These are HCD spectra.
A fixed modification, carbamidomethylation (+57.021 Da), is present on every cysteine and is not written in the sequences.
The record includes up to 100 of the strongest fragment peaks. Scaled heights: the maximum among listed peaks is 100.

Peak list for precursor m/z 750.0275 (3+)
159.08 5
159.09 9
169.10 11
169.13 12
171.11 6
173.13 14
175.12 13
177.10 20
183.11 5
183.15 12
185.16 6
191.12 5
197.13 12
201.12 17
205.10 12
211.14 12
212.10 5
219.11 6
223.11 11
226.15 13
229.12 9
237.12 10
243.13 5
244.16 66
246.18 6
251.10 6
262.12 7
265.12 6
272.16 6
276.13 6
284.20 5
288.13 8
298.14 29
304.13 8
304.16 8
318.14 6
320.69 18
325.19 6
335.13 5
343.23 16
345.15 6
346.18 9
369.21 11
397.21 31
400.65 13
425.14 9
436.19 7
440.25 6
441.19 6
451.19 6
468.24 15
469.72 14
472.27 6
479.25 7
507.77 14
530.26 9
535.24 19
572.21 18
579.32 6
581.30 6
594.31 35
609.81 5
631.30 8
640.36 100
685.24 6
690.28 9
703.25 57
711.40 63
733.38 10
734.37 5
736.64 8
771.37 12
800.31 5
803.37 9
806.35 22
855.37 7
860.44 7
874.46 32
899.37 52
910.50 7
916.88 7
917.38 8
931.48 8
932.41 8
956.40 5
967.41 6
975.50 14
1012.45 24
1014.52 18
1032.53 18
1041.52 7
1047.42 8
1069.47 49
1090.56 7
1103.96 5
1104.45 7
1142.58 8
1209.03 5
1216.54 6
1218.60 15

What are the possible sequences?
N(+0.98)DGHFMPVLGFGTYAPAEVPK
Match probability: 99%

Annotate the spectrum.
159.08 (int GT); 169.10 (int AP); 169.13 (int PV-CO); 171.11 (int LG); 177.10 (int GF-CO); 197.13 (int PV); 201.12 (int EV-CO); 205.10 (int GF); 226.15 (y2-H2O+); 229.12 (int EV); 237.12 (int TY-CO); 244.16 (y2+); 262.12 (int GFG); 265.12 (int TY); 272.16 (y5++); 298.14 (int PAE); 320.69 (y6++); 343.23 (y3+); 397.21 (int PAEV); 400.65 (b7++); 425.14 (b4+); 472.27 (y4+); 479.25 (y9-H2O++); 507.77 (y10-H2O++); 535.24 (b10++); 572.21 (b5+); 581.30 (y11-H2O++); 609.81 (y12-H2O++); 640.36 (y6+); 685.24 (b6-H2O+); 703.25 (b6+); 711.40 (y7+); 874.46 (y8+); 899.37 (b8+); 975.50 (y9+); 1012.45 (b9+); 1014.52 (y10-H2O+); 1032.53 (y10+); 1069.47 (b10+); 1216.54 (b11+); 1218.60 (y12-H2O+)

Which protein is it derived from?
Aldo-keto reductase family 1 member C1 (AKR1C1, Q04828), residues 11 to 31 (other genes whose proteins hold it: 1).